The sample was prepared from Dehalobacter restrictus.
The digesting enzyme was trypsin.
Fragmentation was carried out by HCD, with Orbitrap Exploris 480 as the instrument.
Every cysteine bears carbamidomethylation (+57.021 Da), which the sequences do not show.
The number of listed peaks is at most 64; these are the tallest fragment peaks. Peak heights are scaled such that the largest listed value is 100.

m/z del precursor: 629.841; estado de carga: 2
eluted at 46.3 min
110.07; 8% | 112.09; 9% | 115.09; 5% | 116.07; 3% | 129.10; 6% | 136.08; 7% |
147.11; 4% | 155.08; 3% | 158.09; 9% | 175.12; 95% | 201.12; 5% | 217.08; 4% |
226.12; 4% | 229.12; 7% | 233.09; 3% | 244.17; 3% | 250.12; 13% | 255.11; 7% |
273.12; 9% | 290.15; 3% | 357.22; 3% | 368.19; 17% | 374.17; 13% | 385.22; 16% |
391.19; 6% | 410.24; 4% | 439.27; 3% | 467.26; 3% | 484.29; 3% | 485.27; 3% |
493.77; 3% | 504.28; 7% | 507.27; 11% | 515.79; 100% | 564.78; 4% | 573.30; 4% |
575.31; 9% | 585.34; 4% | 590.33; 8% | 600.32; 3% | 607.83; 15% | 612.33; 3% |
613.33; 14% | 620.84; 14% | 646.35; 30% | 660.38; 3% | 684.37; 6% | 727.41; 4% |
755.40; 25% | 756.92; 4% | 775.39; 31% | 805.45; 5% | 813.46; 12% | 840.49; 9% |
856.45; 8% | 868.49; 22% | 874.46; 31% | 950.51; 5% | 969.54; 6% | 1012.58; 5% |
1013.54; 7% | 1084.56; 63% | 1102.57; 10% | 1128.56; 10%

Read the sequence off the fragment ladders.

Since the precursor at m/z 629.841 has charge 2+, its neutral mass is 1257.667 Da.

The y-ion series, read from the C-terminus, with a start of 19.018 (water plus a proton):
y1 175.12: +156.10 = R
y2 290.15: +115.03 = D
y3 391.19: +101.04 = T
y4 504.28: +113.09 = L/I
y5 575.31: +71.03 = A
y6 646.35: +71.04 = A
y7 775.39: +129.04 = E
y8 874.46: +99.07 = V
Difference between MH+ and the last y ion: 384.21 = residues not identified by this step

b ions, from the N-terminus, starting at a proton (1.007):
b2 229.12: +228.11 = perhaps D + L/I, or E + V, or M + P (order unknown)
b3 385.22: +156.10 = R
b4 484.29: +99.07 = V
b5 613.33: +129.04 = E
b6 684.37: +71.04 = A
b7 755.40: +71.03 = A
b8 868.49: +113.09 = L/I
b9 969.54: +101.05 = T
b10 1084.56: +115.02 = D
Whole peptide (MH+, less water) minus the last b ion: 156.10 = R

So far the sequence reads [gap 228.11]RVEAALTDR, with masses in place of the unread parts. L = Leu or Ile.

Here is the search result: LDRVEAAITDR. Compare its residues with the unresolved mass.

- LD: calculated 228.111, observed 228.11
Peptide mass: 1257.668 Da (calculated).

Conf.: near certain, 99%
Labelled peaks: 112.09: imm(R-NH3); 158.09: y1-NH3; 175.12: y1; 201.12: a2; 217.08: TD internal; 229.12: b2; 273.12: y2-NH3; 290.15: y2; 357.22: a3; 368.19: b3-NH3; 374.17: y3-NH3; 385.22: b3; 391.19: y3; 467.26: b4-NH3; 484.29: b4; 485.27: b9(2+); 504.28: y4; 507.27: y9-NH3(2+); 515.79: y9(2+); 564.78: y10-NH3(2+); 573.30: y10(2+); 575.31: y5; 585.34: a5; 613.33: b5; 620.84: precursor-H2O(2+); 646.35: y6; 684.37: b6; 727.41: a7; 755.40: b7; 775.39: y7; 840.49: a8; 856.45: y8-H2O; 868.49: b8; 874.46: y8; 969.54: b9; 1013.54: y9-NH3; 1084.56: b10; 1128.56: y10-NH3